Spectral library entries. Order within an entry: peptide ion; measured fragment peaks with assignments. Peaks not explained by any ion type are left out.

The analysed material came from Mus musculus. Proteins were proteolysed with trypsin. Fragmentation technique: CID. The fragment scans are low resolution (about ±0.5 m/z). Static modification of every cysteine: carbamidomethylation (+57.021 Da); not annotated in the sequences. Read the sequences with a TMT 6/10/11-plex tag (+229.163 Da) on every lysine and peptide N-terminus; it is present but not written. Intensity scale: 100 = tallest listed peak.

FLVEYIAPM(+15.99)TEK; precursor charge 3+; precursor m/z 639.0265
ion 376.30: 12 [y1];
ion 425.79: 100 [y5^2+];
ion 461.20: 25 [y6^2+];
ion 497.90: 24 [b6^2+];
ion 505.40: 9 [y2];
ion 533.45: 58 [b7^2+];
ion 589.56: 19 [b3];
ion 606.38: 9 [y3];
ion 850.50: 41 [y5];
ion 881.57: 9 [b5];
ion 994.71: 18 [b6];
ion 1065.73: 78 [b7]
Conf.: 99%

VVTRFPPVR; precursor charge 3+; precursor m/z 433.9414
ion 175.16: 15 [y1];
ion 308.18: 18 [y5^2+];
ion 329.35: 26 [b1];
ion 343.26: 100 [b4^2+];
ion 371.33: 12 [y3];
ion 486.39: 16 [y8^2+];
ion 513.83: 32 [b7^2+];
ion 529.45: 19 [b3];
ion 563.35: 59 [b8^2+];
ion 615.46: 97 [y5]
Conf.: 99%